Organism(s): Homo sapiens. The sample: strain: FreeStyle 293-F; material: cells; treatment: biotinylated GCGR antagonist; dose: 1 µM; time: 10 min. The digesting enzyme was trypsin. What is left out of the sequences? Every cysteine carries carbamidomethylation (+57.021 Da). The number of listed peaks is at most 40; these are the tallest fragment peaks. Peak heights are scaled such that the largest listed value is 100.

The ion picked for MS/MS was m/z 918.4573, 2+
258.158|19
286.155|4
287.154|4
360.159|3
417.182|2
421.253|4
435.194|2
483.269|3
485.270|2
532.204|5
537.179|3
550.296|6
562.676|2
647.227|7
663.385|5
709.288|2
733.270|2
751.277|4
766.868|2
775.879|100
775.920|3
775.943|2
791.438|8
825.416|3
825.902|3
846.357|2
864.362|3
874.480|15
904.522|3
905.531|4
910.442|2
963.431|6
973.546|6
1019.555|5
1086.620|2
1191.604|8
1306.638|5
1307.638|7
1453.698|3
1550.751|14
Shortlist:
1. WVPFDGDDIQLEFVR, probability 99%
Monoisotopic mass: 1834.8890 Da | Matched intensity: 74% | Cleavages seen: 11 of 14 | Source protein: Dolichyl-diphosphooligosaccharide--protein glycosyltransferase 48 kDa subunit (DDOST, P39656) | Location: 345-359 | Organism: Homo sapiens | Order not shown by the fragments: G6-D7, F13-R15
Ion assignments:
258.158|19 a2
286.155|4 b2
287.154|4 none
360.159|3 none
417.182|2 none
421.253|4 y3
435.194|2 none
483.269|3 none
485.270|2 none
532.204|5 int PFDGD
537.179|3 none
550.296|6 y4
562.676|2 none
647.227|7 int PFDGDD
663.385|5 y5
709.288|2 none
733.270|2 none
751.277|4 none
766.868|2 y13-H2O++
775.879|100 y13++
775.920|3 none
775.943|2 none
791.438|8 y6
825.416|3 y14++
825.902|3 none
846.357|2 none
864.362|3 none
874.480|15 none
904.522|3 y7
905.531|4 y7 13C
910.442|2 none
963.431|6 none
973.546|6 none
1019.555|5 y8
1086.620|2 none
1191.604|8 y10
1306.638|5 y11
1307.638|7 y11 13C
1453.698|3 y12
1550.751|14 y13